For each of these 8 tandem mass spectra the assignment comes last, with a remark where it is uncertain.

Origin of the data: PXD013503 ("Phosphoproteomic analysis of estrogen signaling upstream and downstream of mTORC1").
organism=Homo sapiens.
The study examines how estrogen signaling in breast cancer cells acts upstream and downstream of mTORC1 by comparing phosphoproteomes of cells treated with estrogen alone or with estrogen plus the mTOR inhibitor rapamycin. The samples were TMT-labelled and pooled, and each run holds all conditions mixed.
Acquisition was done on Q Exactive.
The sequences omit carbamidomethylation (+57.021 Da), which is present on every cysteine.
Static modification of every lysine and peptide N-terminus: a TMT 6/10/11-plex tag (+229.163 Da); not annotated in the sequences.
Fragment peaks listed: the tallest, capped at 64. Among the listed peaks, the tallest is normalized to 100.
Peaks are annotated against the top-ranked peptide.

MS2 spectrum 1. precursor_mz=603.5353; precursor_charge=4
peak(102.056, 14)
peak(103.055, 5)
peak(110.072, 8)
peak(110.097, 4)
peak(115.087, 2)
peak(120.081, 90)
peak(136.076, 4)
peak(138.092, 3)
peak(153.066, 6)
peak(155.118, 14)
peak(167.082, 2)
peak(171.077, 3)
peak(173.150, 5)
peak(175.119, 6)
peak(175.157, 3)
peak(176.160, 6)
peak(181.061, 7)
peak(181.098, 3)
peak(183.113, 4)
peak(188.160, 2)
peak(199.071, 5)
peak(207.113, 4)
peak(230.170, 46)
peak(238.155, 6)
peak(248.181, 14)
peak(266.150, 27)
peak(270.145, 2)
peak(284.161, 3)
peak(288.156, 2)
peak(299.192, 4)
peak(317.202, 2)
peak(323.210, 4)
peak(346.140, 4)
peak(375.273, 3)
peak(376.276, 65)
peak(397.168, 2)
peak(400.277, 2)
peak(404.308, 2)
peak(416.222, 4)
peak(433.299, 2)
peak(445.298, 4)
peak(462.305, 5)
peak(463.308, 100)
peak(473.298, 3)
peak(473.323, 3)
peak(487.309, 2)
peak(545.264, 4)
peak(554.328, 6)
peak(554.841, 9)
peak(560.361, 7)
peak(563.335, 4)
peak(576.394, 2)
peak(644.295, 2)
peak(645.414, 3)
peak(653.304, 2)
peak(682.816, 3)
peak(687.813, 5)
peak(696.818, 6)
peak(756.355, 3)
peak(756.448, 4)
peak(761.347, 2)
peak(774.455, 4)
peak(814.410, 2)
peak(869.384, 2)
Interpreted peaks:
  376.276 y1 +K
  463.308 y2 +S
  576.394 y3 +L
  400.277 b2 +GL
  416.222 b5 2+ +CRD
  545.264 b7 2+ +EE
  653.304 b9 2+ +DT
  696.818 b10 2+ +S
  445.298 y2-H2O
  645.414 y4-H3PO4
  323.210 y4-H3PO4 2+
  774.455 y5-H3PO4
  814.410 b5-NH3
  644.295 b9-H2O 2+
  687.813 b10-H2O 2+
  761.347 b11-H2O 2+
  869.384 b13-H3PO4 2+
  102.056 immonium E
  120.081 immonium F
  230.170 tag ion
Leading candidate: GLCRDEEDTSFES(ph)LSK
Confidence in the match: 50%
Also possible: GLCRDEEDTS(ph)FESLSK (30%); GLCRDEEDT(ph)SFESLSK (20%)
Species: Homo sapiens

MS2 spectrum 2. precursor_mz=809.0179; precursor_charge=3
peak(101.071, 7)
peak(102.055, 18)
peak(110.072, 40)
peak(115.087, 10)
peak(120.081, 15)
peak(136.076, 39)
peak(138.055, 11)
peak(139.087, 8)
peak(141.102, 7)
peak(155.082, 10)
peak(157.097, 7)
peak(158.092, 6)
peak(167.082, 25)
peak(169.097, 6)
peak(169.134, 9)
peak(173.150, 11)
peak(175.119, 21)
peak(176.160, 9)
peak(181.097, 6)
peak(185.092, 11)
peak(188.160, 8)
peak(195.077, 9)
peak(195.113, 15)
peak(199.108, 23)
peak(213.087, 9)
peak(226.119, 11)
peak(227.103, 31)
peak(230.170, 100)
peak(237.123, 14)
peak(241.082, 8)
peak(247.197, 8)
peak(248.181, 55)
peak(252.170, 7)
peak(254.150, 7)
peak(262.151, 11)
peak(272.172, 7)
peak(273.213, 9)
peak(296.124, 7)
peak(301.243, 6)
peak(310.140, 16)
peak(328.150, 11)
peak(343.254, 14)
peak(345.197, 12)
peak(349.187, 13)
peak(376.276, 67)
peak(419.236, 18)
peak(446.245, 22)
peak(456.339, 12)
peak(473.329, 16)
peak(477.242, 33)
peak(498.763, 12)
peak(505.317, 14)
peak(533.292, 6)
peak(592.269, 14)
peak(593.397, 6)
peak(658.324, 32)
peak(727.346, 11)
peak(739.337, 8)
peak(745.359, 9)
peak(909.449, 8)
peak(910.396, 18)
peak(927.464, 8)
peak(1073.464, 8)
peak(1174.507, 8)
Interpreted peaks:
  175.119 y1 +R
  262.151 y2 +S
  477.242 y4 +SQ
  592.269 y5 +D
  739.337 y6 +F
  910.396 y8 +GN
  1073.464 y9 +Y
  1174.507 y10 +T
  345.197 b1 +D
  446.245 b2 +T
  658.324 b4 +PD
  745.359 b5 +S
  158.092 y1-NH3
  727.346 b5-H2O
  927.464 b7-H3PO4
  310.140 int PET-H2O
  328.150 int PET
  101.071 immonium Q
  102.055 immonium E
  120.081 immonium F
  136.076 immonium Y
  230.170 tag ion
Leading candidate: DTPDSLS(ph)PETYGNFDSQSR
Confidence in the match: 95%
Also possible: n/a
Monoisotopic mass: 2424.0321 Da | Species: Homo sapiens

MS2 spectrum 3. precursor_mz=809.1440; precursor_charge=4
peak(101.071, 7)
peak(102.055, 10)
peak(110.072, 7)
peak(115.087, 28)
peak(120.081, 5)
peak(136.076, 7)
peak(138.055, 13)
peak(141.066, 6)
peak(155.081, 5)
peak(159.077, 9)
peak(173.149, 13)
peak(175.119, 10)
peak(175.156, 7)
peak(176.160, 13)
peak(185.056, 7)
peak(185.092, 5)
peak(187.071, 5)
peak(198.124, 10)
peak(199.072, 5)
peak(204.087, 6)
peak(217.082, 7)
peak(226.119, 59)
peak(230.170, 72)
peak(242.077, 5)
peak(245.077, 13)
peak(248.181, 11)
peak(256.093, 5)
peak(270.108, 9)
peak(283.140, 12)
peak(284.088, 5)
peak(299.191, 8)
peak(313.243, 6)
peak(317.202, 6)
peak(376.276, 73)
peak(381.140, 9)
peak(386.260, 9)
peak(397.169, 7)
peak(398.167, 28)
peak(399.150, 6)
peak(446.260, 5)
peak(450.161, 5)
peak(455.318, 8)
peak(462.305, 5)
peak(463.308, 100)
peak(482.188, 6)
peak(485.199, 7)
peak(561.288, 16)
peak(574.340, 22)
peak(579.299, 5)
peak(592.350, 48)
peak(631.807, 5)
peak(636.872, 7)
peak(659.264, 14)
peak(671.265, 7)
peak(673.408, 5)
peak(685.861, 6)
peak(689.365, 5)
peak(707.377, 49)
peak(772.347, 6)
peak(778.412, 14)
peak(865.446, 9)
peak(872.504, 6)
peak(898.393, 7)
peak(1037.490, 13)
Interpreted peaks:
  376.276 y1 +K
  463.308 y2 +S
  592.350 y3 +E
  707.377 y4 +D
  778.412 y5 +A
  865.446 y6 +S
  1037.490 y8 +GD
  631.807 y10 2+ +PQ
  397.169 b1 +S(ph)
  659.264 b3 +FD
  772.347 b4 +L
  685.861 b8 2+
  574.340 y3-H2O
  689.365 y4-H2O
  446.260 b2-H3PO4
  561.288 b3-H3PO4
  898.393 b6-H2O
  636.872 b8-H3PO4 2+
  141.066 int SA-H2O
  155.081 int PG
  159.077 int SA
  185.092 int SP
  187.071 int AD
  198.124 int PQ-CO
  199.072 int ES-H2O
  217.082 int ES
  226.119 int PQ
  245.077 int DE
  270.108 int PGD
  283.140 int PQG
  398.167 int PQGD
  399.150 int PGDE
  455.318 int PK
  485.199 int PQGDS
  101.071 immonium Q
  102.055 immonium E
  120.081 immonium F
  230.170 tag ion
Leading candidate: S(ph)FDLGSPKPGDETTPQGDSADESK via the M+1 peak
Confidence in the match: 98%
Also possible: n/a
Monoisotopic mass: 3231.5429 Da

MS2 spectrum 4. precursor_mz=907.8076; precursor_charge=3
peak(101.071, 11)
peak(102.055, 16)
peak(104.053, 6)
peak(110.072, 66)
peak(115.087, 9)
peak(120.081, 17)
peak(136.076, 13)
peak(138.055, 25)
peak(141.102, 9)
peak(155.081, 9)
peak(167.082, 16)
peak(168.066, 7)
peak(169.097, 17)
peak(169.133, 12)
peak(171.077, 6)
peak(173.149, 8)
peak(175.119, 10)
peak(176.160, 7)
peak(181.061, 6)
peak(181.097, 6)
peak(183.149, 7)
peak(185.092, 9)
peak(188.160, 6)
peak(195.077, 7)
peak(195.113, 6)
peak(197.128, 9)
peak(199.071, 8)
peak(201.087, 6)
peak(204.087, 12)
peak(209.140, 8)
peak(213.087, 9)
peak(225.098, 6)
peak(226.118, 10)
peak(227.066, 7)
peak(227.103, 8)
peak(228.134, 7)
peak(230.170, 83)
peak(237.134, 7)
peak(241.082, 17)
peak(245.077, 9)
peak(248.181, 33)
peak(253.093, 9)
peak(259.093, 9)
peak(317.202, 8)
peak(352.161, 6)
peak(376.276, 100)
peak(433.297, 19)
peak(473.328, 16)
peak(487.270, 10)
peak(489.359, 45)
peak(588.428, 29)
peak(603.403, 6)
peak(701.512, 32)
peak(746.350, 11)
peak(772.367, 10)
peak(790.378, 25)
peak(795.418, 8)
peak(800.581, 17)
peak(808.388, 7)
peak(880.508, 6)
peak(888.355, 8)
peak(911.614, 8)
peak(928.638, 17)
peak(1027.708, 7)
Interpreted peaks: nothing assigned
Leading candidate: unidentified

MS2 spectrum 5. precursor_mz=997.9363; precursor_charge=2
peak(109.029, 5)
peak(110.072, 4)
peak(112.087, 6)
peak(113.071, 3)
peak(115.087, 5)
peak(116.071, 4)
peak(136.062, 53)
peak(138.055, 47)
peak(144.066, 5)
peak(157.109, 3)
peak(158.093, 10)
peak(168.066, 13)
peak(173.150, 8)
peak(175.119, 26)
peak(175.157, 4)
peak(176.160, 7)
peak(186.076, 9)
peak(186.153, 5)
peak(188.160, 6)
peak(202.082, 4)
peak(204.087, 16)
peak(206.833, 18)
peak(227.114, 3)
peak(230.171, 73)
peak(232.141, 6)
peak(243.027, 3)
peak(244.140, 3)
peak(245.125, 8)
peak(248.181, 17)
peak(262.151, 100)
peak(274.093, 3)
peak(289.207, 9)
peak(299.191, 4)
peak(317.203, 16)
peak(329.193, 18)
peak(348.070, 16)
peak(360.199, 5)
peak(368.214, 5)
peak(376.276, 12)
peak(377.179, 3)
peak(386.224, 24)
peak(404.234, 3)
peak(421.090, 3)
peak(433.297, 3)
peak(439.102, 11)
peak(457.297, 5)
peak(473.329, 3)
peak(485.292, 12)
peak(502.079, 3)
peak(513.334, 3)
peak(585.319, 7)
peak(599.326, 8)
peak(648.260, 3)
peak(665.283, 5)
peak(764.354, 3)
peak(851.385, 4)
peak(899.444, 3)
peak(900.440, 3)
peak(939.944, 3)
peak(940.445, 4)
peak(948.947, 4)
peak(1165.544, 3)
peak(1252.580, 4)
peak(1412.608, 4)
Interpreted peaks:
  175.119 y1 +R
  262.151 y2 +S
  377.179 y3 +D
  665.283 y6 +NSS
  764.354 y7 +V
  851.385 y8 +S
  1165.544 y11 +SLN
  1252.580 y12 +S
  1412.608 y13 +C
  317.203 b1 +S
  157.109 y1-H2O
  158.093 y1-NH3
  244.140 y2-H2O
  245.125 y2-NH3
  648.260 y6-NH3
  386.224 b2-H3PO4
  485.292 b3-H3PO4
  289.207 a1
  948.947 parent-H3PO4 2+
  112.087 immonium R-NH3
  230.171 tag ion
Leading candidate: SS(ph)VCSSLNSVNSSDSR
Confidence in the match: 85%
Also possible: S(ph)SVCSSLNSVNSSDSR (10%); SSVCS(ph)SLNSVNSSDSR (5%)
Monoisotopic mass: 1993.8615 Da | Species: Homo sapiens

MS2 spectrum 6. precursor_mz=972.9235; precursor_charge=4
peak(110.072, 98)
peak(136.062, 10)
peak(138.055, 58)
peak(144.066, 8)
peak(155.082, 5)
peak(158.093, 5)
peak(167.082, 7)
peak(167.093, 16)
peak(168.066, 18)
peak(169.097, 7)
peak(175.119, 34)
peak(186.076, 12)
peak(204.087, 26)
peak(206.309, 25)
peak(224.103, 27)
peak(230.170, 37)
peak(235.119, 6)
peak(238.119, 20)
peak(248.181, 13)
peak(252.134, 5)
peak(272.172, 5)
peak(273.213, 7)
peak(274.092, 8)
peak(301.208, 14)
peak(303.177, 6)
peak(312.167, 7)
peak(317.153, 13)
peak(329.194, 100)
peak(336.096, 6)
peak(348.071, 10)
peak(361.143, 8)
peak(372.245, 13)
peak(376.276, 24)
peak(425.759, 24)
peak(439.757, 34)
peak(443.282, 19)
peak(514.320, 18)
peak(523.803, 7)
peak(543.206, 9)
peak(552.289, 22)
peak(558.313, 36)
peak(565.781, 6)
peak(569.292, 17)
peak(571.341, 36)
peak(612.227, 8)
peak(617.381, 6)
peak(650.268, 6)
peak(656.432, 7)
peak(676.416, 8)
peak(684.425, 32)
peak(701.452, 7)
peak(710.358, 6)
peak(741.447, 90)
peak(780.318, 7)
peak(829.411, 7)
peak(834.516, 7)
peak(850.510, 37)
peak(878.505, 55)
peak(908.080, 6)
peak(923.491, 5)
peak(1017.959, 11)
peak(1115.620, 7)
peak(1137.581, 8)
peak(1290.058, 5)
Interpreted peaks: nothing assigned
Leading candidate: no reliable match

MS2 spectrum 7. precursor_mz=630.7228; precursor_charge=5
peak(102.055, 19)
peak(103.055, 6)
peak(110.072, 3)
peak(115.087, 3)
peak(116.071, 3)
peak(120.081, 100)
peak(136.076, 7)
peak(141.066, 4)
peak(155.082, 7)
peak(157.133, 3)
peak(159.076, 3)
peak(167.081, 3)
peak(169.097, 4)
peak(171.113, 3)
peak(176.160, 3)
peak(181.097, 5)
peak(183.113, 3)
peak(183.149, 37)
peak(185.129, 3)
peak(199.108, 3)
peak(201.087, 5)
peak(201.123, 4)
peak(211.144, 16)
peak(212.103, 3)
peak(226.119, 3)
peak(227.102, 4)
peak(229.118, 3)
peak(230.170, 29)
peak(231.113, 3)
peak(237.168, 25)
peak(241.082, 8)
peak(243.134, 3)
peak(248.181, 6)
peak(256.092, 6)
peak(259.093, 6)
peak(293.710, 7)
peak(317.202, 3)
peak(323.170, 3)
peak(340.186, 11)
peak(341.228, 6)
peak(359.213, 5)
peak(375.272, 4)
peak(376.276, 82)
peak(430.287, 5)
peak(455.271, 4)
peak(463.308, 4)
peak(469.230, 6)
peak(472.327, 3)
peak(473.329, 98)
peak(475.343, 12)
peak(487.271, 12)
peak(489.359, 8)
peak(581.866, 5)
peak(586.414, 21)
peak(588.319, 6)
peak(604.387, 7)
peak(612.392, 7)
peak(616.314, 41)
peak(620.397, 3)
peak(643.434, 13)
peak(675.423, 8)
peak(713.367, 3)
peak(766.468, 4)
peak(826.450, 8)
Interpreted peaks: nothing assigned
Leading candidate: unidentified

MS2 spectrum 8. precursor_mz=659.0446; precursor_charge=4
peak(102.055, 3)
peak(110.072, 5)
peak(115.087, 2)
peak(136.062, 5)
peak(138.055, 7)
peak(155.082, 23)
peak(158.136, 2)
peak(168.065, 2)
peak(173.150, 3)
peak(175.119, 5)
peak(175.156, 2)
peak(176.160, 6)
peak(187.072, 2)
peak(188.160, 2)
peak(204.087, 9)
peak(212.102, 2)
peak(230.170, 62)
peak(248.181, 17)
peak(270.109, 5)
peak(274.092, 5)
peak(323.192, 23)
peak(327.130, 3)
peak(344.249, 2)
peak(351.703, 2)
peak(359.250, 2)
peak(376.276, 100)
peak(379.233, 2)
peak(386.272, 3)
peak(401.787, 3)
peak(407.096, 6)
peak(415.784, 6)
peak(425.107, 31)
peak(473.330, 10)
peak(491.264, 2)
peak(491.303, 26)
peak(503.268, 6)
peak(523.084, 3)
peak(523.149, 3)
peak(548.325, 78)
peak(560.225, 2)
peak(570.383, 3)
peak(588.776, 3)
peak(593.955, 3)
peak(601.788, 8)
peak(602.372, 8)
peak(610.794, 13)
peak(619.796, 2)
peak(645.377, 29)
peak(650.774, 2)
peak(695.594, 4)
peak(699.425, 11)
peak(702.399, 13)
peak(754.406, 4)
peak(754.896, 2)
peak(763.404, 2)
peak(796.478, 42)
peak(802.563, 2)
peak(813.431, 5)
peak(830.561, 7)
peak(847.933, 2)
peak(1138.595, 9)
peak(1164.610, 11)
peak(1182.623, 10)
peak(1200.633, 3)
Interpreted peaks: nothing assigned
Leading candidate: unidentified